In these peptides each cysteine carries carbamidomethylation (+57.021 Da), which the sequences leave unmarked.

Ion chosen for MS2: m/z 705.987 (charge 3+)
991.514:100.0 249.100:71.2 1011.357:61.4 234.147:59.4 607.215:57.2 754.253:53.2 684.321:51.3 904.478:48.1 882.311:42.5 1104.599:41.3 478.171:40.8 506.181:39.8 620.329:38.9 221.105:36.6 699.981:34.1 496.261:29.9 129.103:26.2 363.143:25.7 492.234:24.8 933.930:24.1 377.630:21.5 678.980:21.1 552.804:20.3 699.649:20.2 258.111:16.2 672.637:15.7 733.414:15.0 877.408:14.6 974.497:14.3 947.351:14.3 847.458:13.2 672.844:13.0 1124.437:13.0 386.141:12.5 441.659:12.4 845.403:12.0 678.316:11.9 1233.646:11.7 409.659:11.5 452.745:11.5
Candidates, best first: {"QHNDEMQELSGNIKEESK": "90%"}
Modifications: none; Formula: C85H138N26O35S; Calculated monoisotopic mass: 2114.9539 Da; Cleavages seen: 10 of 17; Residues the ladder does not order: Q1-Q7, S17-K18
Ions assigned:
* 991.51 = y_9
* 249.10 = b_2-NH3
* 234.15 = y_2
* 607.22 = b_5-NH3
* 904.48 = y_8
* 1104.60 = y_10
* 478.17 = b_4-NH3
* 620.33 = y_5
* 496.26 = y_9^2+
* 129.10 = y_1-H2O
* 363.14 = b_3-NH3
* 492.23 = y_4
* 552.80 = y_10^2+
* 258.11 = internal QE
* 733.41 = y_6
* 877.41 = b_15^2+
* 974.50 = y_9-NH3
* 847.46 = y_7
* 672.84 = y_12-NH3^2+
* 1233.65 = y_11
* 452.75 = y_8^2+

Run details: In terms of species, the sample is from Homo sapiens. The method of fragmentation was HCD.